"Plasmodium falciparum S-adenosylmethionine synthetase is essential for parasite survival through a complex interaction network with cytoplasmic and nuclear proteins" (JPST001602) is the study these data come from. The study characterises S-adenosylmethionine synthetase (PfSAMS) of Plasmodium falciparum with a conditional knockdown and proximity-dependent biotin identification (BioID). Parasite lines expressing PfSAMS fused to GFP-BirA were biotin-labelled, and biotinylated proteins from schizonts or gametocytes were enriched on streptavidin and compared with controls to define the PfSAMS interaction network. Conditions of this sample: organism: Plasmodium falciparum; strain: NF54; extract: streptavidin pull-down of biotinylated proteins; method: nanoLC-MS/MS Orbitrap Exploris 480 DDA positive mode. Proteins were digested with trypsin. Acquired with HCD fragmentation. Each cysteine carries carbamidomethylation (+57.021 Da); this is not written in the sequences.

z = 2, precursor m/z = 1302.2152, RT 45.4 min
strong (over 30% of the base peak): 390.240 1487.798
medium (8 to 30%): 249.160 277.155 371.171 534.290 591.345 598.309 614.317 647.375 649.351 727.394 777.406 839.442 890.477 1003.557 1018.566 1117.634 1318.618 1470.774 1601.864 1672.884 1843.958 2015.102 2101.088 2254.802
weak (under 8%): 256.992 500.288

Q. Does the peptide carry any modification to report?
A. Negative.

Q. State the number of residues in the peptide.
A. Number of residues: 24.

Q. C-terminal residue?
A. Lysine, symbol K.

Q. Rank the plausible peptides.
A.
  YIILSGLGDALPLCVQLQSSLQSK	high

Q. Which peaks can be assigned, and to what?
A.
649.351 → y6
777.406 → y7
890.477 → y8
1018.566 → y9
1117.634 → y10
1487.798 → y13
1843.958 → y17
2101.088 → y20
277.155 → b2
390.240 → b3
647.375 → b6
1003.557 → b10
1470.774 → y13-17
249.160 → a2

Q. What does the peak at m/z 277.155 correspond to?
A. m/z 277.155 = b2; the first 2 residues (YI), charge 1+.

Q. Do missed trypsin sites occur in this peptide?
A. Count: 0.

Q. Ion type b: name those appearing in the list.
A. b2, b3, b6 and b10.

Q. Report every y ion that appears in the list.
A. y6, y7, y8, y9, y10, y13, y17 and y20.